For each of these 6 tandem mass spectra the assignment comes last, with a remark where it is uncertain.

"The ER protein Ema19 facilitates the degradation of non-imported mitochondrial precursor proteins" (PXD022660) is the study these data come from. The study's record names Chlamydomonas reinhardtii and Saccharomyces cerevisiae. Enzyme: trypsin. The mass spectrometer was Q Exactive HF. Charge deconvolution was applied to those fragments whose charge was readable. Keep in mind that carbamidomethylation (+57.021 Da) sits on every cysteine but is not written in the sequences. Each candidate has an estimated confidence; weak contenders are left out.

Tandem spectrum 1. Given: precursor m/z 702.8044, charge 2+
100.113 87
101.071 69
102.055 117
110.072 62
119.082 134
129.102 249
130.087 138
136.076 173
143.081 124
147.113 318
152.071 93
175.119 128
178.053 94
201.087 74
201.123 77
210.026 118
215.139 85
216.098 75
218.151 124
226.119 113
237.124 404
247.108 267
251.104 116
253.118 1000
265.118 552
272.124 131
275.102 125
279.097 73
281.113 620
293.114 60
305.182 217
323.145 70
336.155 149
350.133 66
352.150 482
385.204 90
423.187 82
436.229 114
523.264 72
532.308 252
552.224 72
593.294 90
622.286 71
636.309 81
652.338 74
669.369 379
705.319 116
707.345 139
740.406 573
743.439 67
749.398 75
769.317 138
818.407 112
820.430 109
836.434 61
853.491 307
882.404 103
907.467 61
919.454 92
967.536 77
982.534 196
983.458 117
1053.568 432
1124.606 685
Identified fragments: y1 147.113 | y4 622.286 | y5 769.317 | y6 882.404 | y7 983.458 | b2 293.114 | y1-18 129.102 | y1-17 130.087 | y5-64 705.319 | y6-64 818.407 | y7-64 919.454 | b2-18 275.102 | a1 102.055 | a2 265.118 | imm. Q 101.071 | imm. Y 136.076
ID: EYETLM[Oxidation]W[Dioxidation]EQK
Chance of being right: 0.70

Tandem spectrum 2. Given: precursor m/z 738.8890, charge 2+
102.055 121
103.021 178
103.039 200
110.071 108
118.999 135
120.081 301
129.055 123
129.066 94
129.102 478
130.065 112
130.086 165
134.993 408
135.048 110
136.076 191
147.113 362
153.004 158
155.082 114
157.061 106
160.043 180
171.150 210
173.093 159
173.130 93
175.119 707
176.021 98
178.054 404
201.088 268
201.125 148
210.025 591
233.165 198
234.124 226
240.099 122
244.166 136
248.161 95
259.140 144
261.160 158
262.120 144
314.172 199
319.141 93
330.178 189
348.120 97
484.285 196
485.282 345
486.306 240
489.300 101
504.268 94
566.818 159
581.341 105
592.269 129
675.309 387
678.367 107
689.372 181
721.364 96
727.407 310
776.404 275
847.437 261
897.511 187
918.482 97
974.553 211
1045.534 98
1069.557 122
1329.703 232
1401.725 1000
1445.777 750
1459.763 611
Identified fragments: -
ID: no reliable match

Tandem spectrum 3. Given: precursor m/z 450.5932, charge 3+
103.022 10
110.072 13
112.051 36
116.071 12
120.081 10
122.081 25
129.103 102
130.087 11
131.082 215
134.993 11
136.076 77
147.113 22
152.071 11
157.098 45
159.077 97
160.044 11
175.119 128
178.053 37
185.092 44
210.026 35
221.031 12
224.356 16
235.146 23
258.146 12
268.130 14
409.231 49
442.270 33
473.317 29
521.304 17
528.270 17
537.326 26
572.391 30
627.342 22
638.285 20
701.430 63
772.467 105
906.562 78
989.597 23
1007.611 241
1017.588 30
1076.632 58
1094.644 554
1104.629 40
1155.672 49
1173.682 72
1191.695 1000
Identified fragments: y1 175.119 | y3 409.231 | y4 537.326 | y8 906.562 | y9 1007.611 | y10 1094.644 | y11 1191.695 | b2 159.077 | y9-18 989.597 | y10-18 1076.632 | y11-18 1173.682 | a2 131.082 | internal-GV-28 129.103 | internal-GV 157.098 | internal-PS 185.092 | imm. H 110.072
ID: SAPSTGGVK[Dimethyl]KPHR
Chance of being right: 0.80

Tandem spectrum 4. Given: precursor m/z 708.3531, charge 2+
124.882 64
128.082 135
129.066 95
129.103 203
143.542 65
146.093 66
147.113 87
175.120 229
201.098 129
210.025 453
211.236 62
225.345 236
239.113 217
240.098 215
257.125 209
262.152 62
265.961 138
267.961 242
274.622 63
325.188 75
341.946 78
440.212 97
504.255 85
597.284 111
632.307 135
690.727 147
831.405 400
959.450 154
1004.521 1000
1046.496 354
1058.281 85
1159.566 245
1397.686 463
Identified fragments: y1 175.120 | y2 262.152 | y4 504.255 | y5 632.307 | y7 831.405 | y8 959.450 | y9 1046.496 | y10 1159.566 | b2 257.125 | b2-18 239.113 | b2-17 240.098 | b4-17 440.212
ID: QQLSQAQQQNSR
Chance of being right: 0.99
PTMs: none | Chemical formula: C55H94N22O22 | Theoretical neutral mass: 1414.6913 Da | Intensity explained: 38% | Order not fixed by the main ion series: A6-Q7, Q9-N10

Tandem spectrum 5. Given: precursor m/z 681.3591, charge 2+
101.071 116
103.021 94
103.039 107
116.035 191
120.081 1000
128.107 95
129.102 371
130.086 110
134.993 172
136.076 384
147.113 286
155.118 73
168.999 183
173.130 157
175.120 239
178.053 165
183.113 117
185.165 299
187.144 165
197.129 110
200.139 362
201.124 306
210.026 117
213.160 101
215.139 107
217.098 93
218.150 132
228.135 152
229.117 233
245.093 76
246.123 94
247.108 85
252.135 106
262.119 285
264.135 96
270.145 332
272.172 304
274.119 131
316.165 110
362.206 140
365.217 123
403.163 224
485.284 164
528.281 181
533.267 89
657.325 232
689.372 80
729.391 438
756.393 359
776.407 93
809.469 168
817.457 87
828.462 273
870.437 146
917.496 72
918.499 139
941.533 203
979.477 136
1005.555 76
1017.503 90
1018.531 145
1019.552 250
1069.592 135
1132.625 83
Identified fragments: y1 175.120 | y2 272.172 | y7 828.462 | y8 941.533 | y9 1069.592 | b4 533.267 | y6-18^2+ 362.206 | b2-18 274.119 | b3-17 403.163 | a1 101.071 | a2 264.135 | imm. Y 136.076
ID: QYQLSLQVEPR isolated at M+1
Chance of being right: 0.80
Could also be: Q[Deamidated]YQLSLQVEPR [0.05]
The 1 Da shift has two readings: isotope or deamidation.

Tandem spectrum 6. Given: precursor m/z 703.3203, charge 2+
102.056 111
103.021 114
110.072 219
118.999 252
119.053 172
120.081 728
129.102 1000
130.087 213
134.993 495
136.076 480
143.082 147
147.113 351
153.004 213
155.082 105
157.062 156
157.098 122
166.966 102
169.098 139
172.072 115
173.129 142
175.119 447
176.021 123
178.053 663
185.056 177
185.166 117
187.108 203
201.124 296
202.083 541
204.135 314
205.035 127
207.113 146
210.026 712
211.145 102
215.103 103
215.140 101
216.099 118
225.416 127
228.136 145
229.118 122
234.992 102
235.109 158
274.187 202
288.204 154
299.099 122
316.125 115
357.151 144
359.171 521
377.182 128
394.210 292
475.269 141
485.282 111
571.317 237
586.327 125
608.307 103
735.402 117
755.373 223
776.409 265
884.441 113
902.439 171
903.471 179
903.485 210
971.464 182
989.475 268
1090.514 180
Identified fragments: y1 147.113 | y2 204.135 | y3 394.210 | y5 608.307 | y6 755.373 | y7 902.439 | y8 989.475 | y9 1090.514 | b2 202.083 | b3 316.125 | y1-18 129.102 | y1-17 130.087 | y2-17 187.108 | y3-17 377.182 | y4-18 475.269 | y7-18 884.441 | y8-18 971.464 | b2-17 185.056 | b3-17 299.099 | imm. F 120.081
ID: SNNTSFFDVW[Trp->Kynurenin]GK
Chance of being right: 0.90
PTMs: oxidation to kynurenine on W10 | Chemical formula: C63H88N16O21 | Theoretical neutral mass: 1404.6310 Da | Intensity explained: 38% | Order not fixed by the main ion series: S1-N2, D8-V9